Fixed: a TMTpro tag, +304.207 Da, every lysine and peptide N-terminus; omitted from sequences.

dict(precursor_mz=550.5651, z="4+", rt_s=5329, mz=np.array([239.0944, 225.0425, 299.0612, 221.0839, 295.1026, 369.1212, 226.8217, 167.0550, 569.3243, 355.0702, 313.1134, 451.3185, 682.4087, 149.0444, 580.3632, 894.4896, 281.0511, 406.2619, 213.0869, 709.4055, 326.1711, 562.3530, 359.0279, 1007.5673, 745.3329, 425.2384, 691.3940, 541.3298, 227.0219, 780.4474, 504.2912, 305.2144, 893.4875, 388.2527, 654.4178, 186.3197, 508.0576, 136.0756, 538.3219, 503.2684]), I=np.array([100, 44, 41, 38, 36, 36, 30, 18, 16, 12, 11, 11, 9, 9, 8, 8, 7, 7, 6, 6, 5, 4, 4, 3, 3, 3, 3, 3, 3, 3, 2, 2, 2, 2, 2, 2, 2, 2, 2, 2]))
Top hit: TYLPDIVIEAAEEK
Confidence in the match: 99%
Mass error: -0.8 ppm | Intensity explained: 17% | Backbone bonds with an ion: 9 of 13 | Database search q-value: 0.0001 | Species: Bdellovibrio bacteriovorus | Precursor neutral mass: 2198.231 Da | Residues the ladder does not order: P4-D5, V7-A10
Annotated peaks:
mz,ion
136.0756,imm Y
305.2144,whole tag
406.2619,b1
451.3185,y1
541.3298,a2
562.3530,y2-H2O
569.3243,b2
580.3632,y2
654.4178,a3
682.4087,b3
691.3940,y3-H2O
709.4055,y3
780.4474,y4
894.4896,b5
1007.5673,b6

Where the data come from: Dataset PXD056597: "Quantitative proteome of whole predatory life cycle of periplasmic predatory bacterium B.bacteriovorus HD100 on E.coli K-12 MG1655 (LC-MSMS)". Species of origin: Bdellovibrio bacteriovorus HD100. Sample details: strain: HD100 and K-12 MG1655; material: cell pellet; genotype: wild type; medium: Ca/HEPES buffer. Enzyme used for proteolysis: trypsin. Acquisition was done on Orbitrap Fusion Lumos.